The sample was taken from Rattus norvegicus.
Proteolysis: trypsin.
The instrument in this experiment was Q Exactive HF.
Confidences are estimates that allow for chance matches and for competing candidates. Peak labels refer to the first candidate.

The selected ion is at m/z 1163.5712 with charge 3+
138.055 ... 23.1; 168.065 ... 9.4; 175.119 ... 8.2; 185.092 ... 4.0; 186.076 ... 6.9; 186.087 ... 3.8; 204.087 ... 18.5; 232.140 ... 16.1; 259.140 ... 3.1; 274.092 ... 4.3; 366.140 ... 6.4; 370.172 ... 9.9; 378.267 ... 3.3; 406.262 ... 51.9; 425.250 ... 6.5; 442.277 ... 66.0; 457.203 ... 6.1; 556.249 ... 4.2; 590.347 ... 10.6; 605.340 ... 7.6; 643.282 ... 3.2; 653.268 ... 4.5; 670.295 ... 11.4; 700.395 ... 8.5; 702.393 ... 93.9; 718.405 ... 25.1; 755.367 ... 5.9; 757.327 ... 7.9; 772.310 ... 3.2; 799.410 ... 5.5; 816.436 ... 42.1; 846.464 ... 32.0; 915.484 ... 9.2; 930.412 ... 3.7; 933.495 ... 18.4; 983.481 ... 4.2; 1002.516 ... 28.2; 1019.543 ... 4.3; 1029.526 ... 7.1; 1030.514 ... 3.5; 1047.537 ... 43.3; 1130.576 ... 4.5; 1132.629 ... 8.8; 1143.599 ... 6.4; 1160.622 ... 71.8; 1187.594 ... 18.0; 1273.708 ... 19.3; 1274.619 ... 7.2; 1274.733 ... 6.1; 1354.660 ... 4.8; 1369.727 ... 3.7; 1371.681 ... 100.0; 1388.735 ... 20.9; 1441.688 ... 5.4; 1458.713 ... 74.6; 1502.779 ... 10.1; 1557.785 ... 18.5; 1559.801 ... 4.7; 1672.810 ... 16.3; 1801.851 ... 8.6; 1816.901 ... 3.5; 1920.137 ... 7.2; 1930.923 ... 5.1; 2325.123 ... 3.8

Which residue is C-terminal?
Residue: arginine (R).

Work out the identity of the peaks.
y1+ +R = 175.119 | y2+ +G = 232.140 | y4+ +PL = 442.277 | y5+ +Y = 605.340 | y6+ +P = 702.393 | y7+ +N = 816.436 | y8+ +W = 1002.516 | y9+ +Q = 1130.576 | y10+ +G = 1187.594 | y11+ +S = 1274.619 | y12+ +P = 1371.681 | y13+ +S = 1458.713 | y14+ +V = 1557.785 | y15+ +D = 1672.810 | y16+ +E = 1801.851 | b1+ +[TMTpro]-T = 406.262 | b3+ +PS = 590.347 | b4+ +Q = 718.405 | b5+ +Q = 846.464 | b6+ +S = 933.495 | b7+ +N = 1047.537 | b8+ +I = 1160.622 | b9+ +L = 1273.708 | b10+ +D = 1388.735 | b11+ +N = 1502.779 | b12+ +G = 1559.801 | b14+ +QE = 1816.901 | y4-NH3+ = 425.250 | y7-NH3+ = 799.410 | y12-NH3+ = 1354.660 | y13-NH3+ = 1441.688 | b4-H2O+ = 700.395 | b6-H2O+ = 915.484 | b7-H2O+ = 1029.526 | b7-NH3+ = 1030.514 | b8-NH3+ = 1143.599 | a1+ = 378.267 | a7+ = 1019.543 | a8+ = 1132.629 | internal PS = 185.092 | internal GQ = 186.087 | internal PSGQ = 370.172 | internal PSGQW = 556.249 | internal PSGQWN = 670.295

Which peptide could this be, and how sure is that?
[TMTpro]-TPSQQSNILDNGQEDVSPSGQWNPYPLGR
Estimated probability: 0.99

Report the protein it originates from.
Leucine-rich repeat-containing protein 7 (Lrrc7, P70587), residues 1286 to 1314; number of other genes with the same peptide: 2.

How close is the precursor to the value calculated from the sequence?
Compared with the calculated m/z (1163.5716), the error amounts to -0.3 ppm.

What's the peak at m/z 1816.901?
That peak, m/z 1816.901, is b14+: the first 14 residues (TPSQQSNILDNGQE), charge 1+.